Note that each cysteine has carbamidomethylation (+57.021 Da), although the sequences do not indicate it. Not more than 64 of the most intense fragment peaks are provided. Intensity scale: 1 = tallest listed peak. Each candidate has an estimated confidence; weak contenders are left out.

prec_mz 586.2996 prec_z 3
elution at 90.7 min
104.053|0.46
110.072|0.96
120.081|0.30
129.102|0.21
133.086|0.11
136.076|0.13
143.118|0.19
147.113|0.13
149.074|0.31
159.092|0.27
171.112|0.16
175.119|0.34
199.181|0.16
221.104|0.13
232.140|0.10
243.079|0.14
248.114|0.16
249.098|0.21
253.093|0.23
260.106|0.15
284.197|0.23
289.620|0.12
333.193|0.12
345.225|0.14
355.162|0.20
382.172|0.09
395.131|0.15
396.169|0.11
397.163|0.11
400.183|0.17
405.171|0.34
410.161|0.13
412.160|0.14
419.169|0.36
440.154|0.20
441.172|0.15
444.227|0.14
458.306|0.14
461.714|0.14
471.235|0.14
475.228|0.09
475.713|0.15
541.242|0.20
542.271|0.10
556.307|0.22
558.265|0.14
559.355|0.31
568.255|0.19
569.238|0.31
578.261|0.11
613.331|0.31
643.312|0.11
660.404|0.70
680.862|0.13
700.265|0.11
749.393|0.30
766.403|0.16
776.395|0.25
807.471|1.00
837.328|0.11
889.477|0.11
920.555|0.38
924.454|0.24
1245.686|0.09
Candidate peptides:
#1 MQHDTSHLFTTLGLR (prob. 0.99)
Chemical formula: C76H121N23O23S | Monoisotopic mass: 1755.8726 Da | Bond coverage: 11 of 14 | Protein: Disintegrin and metalloproteinase domain-containing protein 29 (ADAM29, Q9UKF5) | Position in protein: 281-295 | Species: Homo sapiens | Neutral mass: 1755.877 Da
Ions assigned: y1+ (175.119), y3+ (345.225), y4+ (458.306), y5+ (559.355), y6+ (660.404), y7+ (807.471), y8+ (920.555), y11+ (1245.686), y12++ (680.862), y13++ (749.393), b2+ (260.106), b3+ (397.163), b6+ (700.265), b7+ (837.328), b7++ (419.169), b8++ (475.713), b2-NH3+ (243.079), b7-H2O++ (410.161), LG-CO internal (143.118), LG internal (171.112), HD internal (253.093), LGL internal (284.197), HDTS internal (441.172), imm. M (104.053), imm. H (110.072), imm. F (120.081)

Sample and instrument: Species sampled: Homo sapiens. Recorded for this sample: material: ejaculated spermatozoa. Protease for the digest: trypsin. Method used for fragmentation: HCD.